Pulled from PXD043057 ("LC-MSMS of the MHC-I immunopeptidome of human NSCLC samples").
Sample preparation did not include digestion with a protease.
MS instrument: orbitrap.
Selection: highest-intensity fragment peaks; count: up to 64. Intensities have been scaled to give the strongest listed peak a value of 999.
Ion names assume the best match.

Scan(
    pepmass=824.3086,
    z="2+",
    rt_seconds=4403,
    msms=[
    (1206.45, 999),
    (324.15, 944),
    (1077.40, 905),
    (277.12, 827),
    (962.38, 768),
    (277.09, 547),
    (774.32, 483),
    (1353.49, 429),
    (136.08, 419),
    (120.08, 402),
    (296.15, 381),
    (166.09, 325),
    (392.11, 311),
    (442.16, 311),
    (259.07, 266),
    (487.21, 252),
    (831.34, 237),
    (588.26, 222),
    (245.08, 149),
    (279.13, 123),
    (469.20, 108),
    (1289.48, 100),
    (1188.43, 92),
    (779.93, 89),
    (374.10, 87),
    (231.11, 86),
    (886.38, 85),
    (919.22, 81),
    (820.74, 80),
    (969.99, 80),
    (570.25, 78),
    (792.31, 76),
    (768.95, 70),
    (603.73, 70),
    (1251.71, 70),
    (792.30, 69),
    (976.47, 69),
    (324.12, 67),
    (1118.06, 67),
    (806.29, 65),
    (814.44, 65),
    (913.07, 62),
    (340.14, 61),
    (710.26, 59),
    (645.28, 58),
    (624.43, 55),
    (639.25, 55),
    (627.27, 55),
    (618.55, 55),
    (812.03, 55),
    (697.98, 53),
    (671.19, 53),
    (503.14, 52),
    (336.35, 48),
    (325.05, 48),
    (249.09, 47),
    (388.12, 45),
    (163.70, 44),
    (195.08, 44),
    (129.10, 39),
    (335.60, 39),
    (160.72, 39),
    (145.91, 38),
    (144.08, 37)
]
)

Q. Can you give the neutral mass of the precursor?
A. 1646.603 Da = 2 × (m/z − 1.00728).

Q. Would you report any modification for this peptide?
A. Yes. To report: oxidation on M11.

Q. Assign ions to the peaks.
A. 166.09 y1 | 442.16 y3 | 324.15 b2 | 487.21 b3 | 588.26 b4 | 645.28 b5 | 774.32 b6 | 831.34 b7 | 962.38 b8 | 1077.40 b9 | 1206.45 b10 | 603.73 b10 2+ | 1353.49 b11 | 277.12 y2-H2O | 469.20 b3-H2O | 570.25 b4-H2O | 627.27 b5-H2O | 1188.43 b10-H2O | 296.15 a2 | 792.31 parent-CH4SO 2+ | 245.08 internal DE | 249.09 internal EM[+15.9949]-CO | 259.07 internal EM[+15.9949]-H2O | 277.09 internal EM[+15.9949] | 374.10 internal DEM[+15.9949]-H2O | 392.11 internal DEM[+15.9949] | 120.08 imm. F | 136.08 imm. Y

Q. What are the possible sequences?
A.
* HWYTGEGMDEM[+15.9949]EF: near certain, 99%

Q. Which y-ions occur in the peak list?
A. y1 and y3.

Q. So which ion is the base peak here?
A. The annotation at m/z 1206.45 is b10, which stands for the first 10 residues (HWYTGEGMDE), charge 1+.

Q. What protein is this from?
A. Tubulin beta-3 chain (TUBB3, Q13509), residues 396 to 408 (other genes whose proteins hold it: 7).